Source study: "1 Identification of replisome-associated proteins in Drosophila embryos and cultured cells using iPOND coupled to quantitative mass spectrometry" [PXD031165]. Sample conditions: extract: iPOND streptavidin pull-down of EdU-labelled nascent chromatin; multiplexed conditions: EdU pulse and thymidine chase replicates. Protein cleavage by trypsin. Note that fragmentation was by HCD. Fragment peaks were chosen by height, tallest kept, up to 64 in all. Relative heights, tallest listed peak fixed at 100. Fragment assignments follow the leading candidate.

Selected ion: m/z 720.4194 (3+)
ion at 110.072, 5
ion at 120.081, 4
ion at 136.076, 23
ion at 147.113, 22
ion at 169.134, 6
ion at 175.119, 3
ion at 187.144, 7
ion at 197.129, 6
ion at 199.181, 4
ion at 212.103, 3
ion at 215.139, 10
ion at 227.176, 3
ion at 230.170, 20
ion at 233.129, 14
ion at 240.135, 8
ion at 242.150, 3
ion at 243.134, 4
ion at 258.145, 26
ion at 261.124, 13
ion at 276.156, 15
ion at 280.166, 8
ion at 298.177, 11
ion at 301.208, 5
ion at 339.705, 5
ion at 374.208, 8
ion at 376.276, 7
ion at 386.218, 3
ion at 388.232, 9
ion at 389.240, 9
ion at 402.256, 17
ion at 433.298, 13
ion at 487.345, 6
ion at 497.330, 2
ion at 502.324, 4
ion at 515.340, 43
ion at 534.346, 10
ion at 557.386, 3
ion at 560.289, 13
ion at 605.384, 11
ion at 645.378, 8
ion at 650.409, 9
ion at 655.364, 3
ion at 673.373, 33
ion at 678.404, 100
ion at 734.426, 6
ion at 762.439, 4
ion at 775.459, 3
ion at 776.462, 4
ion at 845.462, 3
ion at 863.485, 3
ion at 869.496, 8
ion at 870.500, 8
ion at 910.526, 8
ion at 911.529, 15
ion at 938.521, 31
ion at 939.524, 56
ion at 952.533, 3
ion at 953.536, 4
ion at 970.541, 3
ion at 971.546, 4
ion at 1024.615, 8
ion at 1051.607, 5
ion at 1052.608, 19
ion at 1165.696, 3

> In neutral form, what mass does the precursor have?
2158.236 Da, which is the difference m/z − 1.00728 multiplied by 3.

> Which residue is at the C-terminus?
Lysine, written K.

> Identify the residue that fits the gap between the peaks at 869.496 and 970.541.
Subtraction gives 101.045, which matches the residue mass of threonine (T) (101.048).

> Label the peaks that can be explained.
  376.276 y1
  433.298 y2
  534.346 y3
  605.384 y4
  734.426 y5
  560.289 b4
  673.373 b5
  869.496 b7
  970.541 b8
  845.462 y6-17
  655.364 b5-18
  952.533 b8-18
  645.378 a5
  230.170 tag ion
  870.500 b7 iso1

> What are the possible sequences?
[+229.1629]-EGGSIPVTLTLQEATGK[+229.1629] - 0.90

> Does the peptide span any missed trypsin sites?
No site was missed.

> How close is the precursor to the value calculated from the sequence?
The mass error is +5.2 ppm, as the calculated m/z is 720.4156.

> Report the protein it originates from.
Carnosine dipeptidase 2, isoform A (Cndp2, Q8MT58), residues 419 to 435; the same sequence is also encoded elsewhere (other genes: 1).

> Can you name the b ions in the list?
b4, b5, b7 and b8.